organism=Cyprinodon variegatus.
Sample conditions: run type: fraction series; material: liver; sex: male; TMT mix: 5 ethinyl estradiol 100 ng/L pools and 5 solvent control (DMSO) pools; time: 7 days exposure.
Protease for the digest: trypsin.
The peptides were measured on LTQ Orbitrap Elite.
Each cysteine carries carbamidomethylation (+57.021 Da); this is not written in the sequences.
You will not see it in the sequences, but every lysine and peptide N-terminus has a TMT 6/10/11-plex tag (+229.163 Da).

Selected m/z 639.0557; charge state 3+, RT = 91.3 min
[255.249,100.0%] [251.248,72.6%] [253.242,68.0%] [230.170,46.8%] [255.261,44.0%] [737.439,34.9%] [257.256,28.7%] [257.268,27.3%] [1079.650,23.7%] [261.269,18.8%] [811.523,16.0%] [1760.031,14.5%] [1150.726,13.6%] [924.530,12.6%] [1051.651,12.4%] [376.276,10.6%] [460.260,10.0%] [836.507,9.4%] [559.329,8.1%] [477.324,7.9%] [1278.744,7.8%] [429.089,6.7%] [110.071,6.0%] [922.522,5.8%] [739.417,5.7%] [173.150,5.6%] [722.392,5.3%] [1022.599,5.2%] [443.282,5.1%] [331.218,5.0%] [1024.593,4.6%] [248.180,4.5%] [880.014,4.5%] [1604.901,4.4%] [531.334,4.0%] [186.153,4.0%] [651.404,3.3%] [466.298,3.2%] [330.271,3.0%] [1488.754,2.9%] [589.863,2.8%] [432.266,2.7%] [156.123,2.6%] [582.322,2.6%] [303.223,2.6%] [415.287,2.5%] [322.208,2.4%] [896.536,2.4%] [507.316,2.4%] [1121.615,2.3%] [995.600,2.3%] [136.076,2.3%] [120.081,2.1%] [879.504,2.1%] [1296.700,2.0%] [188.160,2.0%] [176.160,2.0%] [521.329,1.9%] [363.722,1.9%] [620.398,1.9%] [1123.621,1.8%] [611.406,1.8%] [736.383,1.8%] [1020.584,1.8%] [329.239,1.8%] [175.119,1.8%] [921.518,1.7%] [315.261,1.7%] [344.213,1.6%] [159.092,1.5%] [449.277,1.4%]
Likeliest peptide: TEVYKVPYTK 99%
PTMs: only the fixed ones
Formula: C82[13C]12H150N15[15N]3O23
Calculated monoisotopic mass: 1914.1435 Da
Backbone bonds with an ion: 8 of 9
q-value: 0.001
Peak annotations: 376.276 = y1 +K, 477.324 = y2 +T, 737.439 = y4 +PY, 836.507 = y5 +V, 331.218 = b1 +T, 460.260 = b2 +E, 559.329 = b3 +V, 722.392 = b4 +Y, 1079.650 = b5 +K, 589.863 = b6^2 +V, 303.223 = a1, 432.266 = a2, 531.334 = a3, 1051.651 = a5, 136.076 = Y immonium, 230.170 = tag ion